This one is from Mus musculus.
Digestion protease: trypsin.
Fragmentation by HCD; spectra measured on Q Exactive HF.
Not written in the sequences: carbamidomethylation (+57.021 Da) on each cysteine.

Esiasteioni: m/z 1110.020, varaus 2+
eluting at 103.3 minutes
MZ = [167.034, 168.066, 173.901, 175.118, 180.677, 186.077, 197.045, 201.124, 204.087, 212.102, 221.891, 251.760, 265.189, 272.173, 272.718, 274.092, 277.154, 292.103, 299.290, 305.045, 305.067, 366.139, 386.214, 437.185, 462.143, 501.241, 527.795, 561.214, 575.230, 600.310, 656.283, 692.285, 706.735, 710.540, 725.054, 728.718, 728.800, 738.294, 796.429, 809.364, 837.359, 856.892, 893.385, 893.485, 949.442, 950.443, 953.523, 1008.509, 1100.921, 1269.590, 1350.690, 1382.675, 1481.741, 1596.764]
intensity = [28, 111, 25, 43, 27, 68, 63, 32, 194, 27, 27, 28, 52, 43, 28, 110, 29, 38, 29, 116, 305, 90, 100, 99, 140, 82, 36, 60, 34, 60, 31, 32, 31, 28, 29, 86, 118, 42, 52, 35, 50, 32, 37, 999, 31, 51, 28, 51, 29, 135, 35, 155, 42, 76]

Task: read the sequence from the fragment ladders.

The precursor ion at m/z 1110.020 carries charge 2+, so its neutral mass is 2218.025 Da.

y-ion ladder, read starting at the C-terminus, from H2O plus a proton (19.018):
y1 175.118: +156.100 = R
y2 272.173: +97.055 = P
y3 386.214: +114.041 = N
y4 501.241: +115.027 = D
y5 600.310: +99.069 = V
y7 796.429: +196.119 = maybe P + V; order not shown
y8 893.485: +97.056 = P
y9 1008.509: +115.024 = D
y11 1269.590: +261.081 = maybe C(+57.02) + T, or M(+15.99) + N; order not shown
y12 1382.675: +113.085 = L/I
y13 1481.741: +99.066 = V
y14 1596.764: +115.023 = D
End of the y ladder to MH+: 622.27 = residues left unassigned

b ions read from the N-terminal end; the starting point is a proton (1.007):
b2 277.154: +276.147 = maybe L/I + Y; order not shown
b3 437.185: +160.031 = C(+57.02)
b5 738.294: +301.109 = maybe D + W; order not shown
b6 837.359: +99.065 = V
b7 950.443: +113.084 = L/I

From b 437.185, y 1596.764 and the neutral mass: 186.09 = W

These steps get as far as [gap 276.147]CWDVL[gap 261.081]DP[gap 196.119]VDNPR, leaving the gaps open. L = Leu or Ile.

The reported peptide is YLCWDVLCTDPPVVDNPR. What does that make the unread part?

276.147 = YL (calculated 276.147)
261.081 = C[+57.0215]T (calculated 261.078)
196.119 = PV (calculated 196.121)
The whole peptide comes to 2218.019 Da, against 2218.025 measured.

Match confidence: 99%
Interpreted peaks: y1 175.118, y2 272.173, y3 386.214, y4 501.241, y5 600.310, y7 796.429, y8 893.485, y9 1008.509, y11 1269.590, y12 1382.675, y13 1481.741, y14 1596.764, b2 277.154, b3 437.185, b5 738.294, b6 837.359, b7 950.443, a6 809.364, internal NP 212.102, internal CWD 462.143, internal CWDV 561.214, internal LCWD 575.230